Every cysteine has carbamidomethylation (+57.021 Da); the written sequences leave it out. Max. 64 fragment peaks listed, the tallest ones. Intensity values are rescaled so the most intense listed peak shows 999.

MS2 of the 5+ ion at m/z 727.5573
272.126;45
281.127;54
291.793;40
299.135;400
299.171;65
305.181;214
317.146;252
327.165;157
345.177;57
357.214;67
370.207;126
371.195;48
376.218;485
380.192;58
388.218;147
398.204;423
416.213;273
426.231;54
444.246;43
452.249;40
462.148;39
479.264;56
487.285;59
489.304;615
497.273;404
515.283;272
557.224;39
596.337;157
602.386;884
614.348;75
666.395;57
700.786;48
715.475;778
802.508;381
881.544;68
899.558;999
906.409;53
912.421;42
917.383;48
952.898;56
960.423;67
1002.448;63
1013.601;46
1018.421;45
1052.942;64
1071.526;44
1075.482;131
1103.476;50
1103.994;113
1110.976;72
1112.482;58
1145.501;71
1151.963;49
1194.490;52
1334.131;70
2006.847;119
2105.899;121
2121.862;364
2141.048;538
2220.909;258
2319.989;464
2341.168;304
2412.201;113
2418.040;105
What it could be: {"ASGTVVVSDSGDFASIGQYKPQDATTNPSLILAASK and a calcium ion in place of two protons (+37.947 Da), position not fixed by the fragments": 0.40}
Identified fragments: 305.181 (y(3)), 376.218 (y(4)), 489.304 (y(5)), 602.386 (y(6)), 715.475 (y(7)), 802.508 (y(8)), 899.558 (y(9)), 1013.601 (y(10)), 2141.048 (y(20)), 2341.168 (y(22)), 2412.201 (y(23)), 317.146 (b(4)), 416.213 (b(5)), 515.283 (b(6)), 614.348 (b(7)), 1075.482 (b(12)), 881.544 (y(9)-H2O), 299.135 (b(4)-H2O), 398.204 (b(5)-H2O), 497.273 (b(6)-H2O), 596.337 (b(7)-H2O), 388.218 (a(5)), 487.285 (a(6)), 299.171 (int(IGQ)), 345.177 (int(SGTV)), 357.214 (int(GTVV))

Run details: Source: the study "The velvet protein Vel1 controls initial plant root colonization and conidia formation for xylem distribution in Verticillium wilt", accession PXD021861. The sample analysed here came from Verticillium dahliae JR2. Mycelium grown 72 h in potato dextrose medium; lysate GFP-Trap pull-down, glycine elution, chloroform-methanol precipitation, RapiGest, trypsin digestion, StageTip cleanup; nanoLC on PepMap C18 50 cm column, Q Exactive HF, HCD, label-free quantification. The sample: strain: JR2; material: mycelium; medium: potato dextrose medium; time: 72 h growth; extract: GFP-Trap affinity pull-down. Proteins were proteolysed with trypsin. Analysis was carried out on Q Exactive HF. Peaks come from MaxQuant's processed lists, in which most multiply charged fragments are given as 1+.